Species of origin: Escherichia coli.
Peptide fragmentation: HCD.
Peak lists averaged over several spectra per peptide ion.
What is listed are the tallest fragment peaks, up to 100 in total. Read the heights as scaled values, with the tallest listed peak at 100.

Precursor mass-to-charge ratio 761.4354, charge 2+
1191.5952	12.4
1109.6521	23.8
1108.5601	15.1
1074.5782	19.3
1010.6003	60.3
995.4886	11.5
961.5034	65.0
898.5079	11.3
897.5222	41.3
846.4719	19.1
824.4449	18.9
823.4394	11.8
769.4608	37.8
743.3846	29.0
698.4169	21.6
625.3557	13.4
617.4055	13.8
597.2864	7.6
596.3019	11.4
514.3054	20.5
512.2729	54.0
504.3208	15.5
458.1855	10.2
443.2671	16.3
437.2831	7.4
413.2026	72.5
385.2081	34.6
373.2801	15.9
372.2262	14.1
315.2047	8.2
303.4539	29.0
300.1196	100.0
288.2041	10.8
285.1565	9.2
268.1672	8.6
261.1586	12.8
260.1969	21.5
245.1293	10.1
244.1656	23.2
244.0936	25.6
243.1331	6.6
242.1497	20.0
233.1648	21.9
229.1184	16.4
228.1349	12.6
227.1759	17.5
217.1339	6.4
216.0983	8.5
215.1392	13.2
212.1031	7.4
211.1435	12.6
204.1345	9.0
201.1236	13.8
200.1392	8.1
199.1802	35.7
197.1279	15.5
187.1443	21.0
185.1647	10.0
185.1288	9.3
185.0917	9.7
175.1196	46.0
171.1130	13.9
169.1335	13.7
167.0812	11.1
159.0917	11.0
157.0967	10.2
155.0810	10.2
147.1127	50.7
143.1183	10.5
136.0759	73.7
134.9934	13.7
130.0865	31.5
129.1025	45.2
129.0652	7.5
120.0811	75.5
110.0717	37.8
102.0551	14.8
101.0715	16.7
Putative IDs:
1. (+42.01)-AADIVLQAAIAAGAPK 99%
Monoisotopic mass: 1520.8562 Da | Share of listed intensity explained: 42% | From protein: Bifunctional aldehyde-alcohol dehydrogenase AdhE (adhE, P0A9Q7) | Protein positions: 149-164 | Order not fixed by the main ion series: A1-A2, A9-I10
Annotated peaks: 101.0715 [immonium Q] | 129.1025 [y1-18] | 130.0865 [y1-17] | 147.1127 [y1] | 157.0967 [a2] | 167.0812 [b2-18] | 185.0917 [b2] | 244.1656 [y2] | 300.1196 [b3] | 315.2047 [y3] | 372.2262 [y4] | 385.2081 [a4] | 413.2026 [b4] | 443.2671 [y5] | 512.2729 [b5] | 514.3054 [y6] | 625.3557 [b6] | 698.4169 [y8] | 769.4608 [y9] | 824.4449 [b8] | 897.5222 [y10] | 1010.6003 [y11] | 1109.6521 [y12]